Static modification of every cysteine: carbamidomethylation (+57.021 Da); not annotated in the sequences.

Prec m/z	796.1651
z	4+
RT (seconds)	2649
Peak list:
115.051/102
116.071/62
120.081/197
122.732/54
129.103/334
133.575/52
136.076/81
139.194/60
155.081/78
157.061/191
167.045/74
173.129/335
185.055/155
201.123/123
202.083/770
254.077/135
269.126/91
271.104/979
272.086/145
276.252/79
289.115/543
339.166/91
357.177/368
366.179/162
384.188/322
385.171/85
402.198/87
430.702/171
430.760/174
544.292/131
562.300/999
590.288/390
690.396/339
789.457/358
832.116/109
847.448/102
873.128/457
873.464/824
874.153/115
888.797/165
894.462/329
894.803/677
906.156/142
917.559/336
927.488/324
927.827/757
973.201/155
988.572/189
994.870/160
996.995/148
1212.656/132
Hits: {"SNSLVSTFTM[Oxidation]EKRGFYESLAKVKPGNFK": "90%"}
Mods: oxidation on M10
Chemical formula: C143H225N37O43S
Intensity explained: 63%
Bond coverage: 8 of 27
Protein: Pleckstrin homology domain-containing family A member 1 (PLEKHA1, Q9HB21)
Neutral mass: 3180.631 Da
Residues the ladder does not order: S1-N2, S6-A20, P24-K28
Fragment assignments: y5+ (562.300), y6+ (690.396), y7+ (789.457), y8+ (917.559), y23+++ (894.462), y24+++ (927.488), b2+ (202.083), b3+ (289.115), b4+ (402.198), y1-H2O+ (129.103), b2-NH3+ (185.055), b3-H2O+ (271.104), b3-NH3+ (272.086), b4-H2O+ (384.188), b4-NH3+ (385.171), int. PG (155.081), int. SL-CO (173.129), int. SL (201.123), int. PGN (269.126), immonium F (120.081), immonium Y (136.076), y23+++ isotope (894.803), y24+++ isotope (927.827)

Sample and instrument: The sample was obtained from Homo sapiens. The proteins were cleaved with trypsin. Fragmentation technique: HCD.